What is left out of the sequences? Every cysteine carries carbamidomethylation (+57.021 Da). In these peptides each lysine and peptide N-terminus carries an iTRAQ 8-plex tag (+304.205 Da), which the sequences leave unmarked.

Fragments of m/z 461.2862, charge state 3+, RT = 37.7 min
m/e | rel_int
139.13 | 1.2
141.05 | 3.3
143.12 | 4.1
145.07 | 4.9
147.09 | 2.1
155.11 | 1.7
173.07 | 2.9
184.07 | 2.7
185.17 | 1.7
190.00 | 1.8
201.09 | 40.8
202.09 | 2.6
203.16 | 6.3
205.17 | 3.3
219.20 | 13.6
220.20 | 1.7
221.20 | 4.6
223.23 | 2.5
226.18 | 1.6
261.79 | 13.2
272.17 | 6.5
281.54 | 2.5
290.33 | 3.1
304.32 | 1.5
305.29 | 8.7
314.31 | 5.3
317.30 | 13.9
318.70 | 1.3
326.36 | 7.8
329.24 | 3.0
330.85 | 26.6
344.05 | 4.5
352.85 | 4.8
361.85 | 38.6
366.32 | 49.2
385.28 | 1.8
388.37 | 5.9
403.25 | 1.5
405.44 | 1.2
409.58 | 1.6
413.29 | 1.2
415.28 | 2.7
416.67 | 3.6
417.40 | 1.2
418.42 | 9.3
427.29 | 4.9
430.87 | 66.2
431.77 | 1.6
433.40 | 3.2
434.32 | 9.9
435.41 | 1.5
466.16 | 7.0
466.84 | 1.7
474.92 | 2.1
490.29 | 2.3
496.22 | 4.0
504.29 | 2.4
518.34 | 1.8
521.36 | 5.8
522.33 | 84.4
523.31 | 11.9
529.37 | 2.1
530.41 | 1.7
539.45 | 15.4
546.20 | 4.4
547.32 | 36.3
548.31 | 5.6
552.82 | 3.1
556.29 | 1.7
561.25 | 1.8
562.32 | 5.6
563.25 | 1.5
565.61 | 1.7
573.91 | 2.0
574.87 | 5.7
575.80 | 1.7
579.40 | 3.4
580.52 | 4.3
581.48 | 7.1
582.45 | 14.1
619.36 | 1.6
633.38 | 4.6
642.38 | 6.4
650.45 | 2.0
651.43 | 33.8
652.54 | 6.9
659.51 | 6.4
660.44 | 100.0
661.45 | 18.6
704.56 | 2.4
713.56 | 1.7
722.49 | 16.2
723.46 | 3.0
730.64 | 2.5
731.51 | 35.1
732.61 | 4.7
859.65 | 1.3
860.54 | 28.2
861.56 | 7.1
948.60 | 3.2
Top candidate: ELIAEAK 0.60 or ELLAEAK 0.35
Precursor neutral mass: 1380.837 Da
Peak assignments, taking the likeliest candidate: y2^2+ 261.79 | b3^2+ 330.85 | y4^2+ 361.85 | b4^2+ 366.32 | y5^2+ 418.42 | b5^2+ 430.87 | b1 434.32 | b1 isotope 435.41 | y6^2+ 474.92 | y2 522.33 | y2 isotope 523.31 | b2-H2O 529.37 | b2 547.32 | b2 isotope 548.31 | y3-H2O 633.38 | y3 651.43 | y3 isotope 652.54 | b3 660.44 | b3 isotope 661.45 | y4 722.49 | y4 isotope 723.46 | b4 731.51 | b4 isotope 732.61 | b5 860.54 | b5 isotope 861.56 | y6 948.60

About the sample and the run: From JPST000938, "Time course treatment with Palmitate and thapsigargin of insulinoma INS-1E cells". The sample derives from Rattus rattus. Sample details: material: INS-1E insulinoma cells; strain: INS-1E. Enzymatic digestion was performed using trypsin. Acquisition details: instrument LTQ Orbitrap Velos, fragmentation CID. Expect fragment mass errors of up to 0.5 m/z.